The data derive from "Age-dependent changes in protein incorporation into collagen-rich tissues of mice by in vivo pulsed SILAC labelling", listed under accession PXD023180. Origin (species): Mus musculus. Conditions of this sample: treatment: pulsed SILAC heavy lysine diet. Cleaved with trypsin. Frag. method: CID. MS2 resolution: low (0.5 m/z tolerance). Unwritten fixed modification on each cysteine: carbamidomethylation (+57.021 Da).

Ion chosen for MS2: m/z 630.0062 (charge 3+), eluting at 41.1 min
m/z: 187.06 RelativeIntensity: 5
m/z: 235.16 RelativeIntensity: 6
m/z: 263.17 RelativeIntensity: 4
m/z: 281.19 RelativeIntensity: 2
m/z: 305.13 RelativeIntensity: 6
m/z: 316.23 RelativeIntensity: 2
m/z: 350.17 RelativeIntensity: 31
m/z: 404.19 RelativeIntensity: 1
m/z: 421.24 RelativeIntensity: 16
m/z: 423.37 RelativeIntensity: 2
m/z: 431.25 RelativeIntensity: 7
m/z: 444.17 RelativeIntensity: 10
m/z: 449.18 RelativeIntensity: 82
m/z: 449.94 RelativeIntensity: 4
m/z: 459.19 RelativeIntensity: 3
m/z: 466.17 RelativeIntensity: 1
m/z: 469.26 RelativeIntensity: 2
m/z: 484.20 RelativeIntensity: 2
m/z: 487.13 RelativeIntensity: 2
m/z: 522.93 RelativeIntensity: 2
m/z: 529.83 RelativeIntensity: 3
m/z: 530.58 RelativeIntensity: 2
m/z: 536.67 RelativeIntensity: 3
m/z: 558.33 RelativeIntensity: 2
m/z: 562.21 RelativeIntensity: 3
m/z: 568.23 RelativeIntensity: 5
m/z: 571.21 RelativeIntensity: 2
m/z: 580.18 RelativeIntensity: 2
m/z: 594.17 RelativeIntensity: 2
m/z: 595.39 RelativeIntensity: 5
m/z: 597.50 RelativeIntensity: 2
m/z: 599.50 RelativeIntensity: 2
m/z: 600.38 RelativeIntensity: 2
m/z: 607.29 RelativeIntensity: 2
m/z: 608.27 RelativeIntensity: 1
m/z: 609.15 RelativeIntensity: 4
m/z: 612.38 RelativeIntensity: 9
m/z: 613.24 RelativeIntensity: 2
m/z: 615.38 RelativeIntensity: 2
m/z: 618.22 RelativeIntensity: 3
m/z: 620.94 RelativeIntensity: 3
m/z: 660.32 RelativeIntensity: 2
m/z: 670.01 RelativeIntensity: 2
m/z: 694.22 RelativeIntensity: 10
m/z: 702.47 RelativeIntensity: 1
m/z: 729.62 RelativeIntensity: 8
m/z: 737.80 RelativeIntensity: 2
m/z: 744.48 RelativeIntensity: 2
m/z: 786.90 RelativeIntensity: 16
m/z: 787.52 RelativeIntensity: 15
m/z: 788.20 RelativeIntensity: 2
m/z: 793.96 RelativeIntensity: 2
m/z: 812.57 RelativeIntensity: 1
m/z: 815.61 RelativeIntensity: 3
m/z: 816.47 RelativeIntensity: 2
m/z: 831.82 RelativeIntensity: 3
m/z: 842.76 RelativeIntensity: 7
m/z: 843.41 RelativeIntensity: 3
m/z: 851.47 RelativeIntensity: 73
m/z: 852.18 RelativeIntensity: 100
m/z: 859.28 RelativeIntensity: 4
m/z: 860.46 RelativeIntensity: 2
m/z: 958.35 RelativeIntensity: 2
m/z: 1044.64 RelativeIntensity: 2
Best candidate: SVEDAQDVSLALTQKGVK (probable)
Elemental formula: C80H138N22O30
Explained intensity: 23%
Bond coverage: 4 of 17
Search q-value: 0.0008
Protein's organism: Mus musculus
Interpreted peaks: 187.06 [b2]; 612.38 [b6-H2O]; 613.24 [b6-H2O iso1]; 660.32 [y6]; 694.22 [y13²⁺]; 786.90 [y15²⁺]; 851.47 [y16²⁺]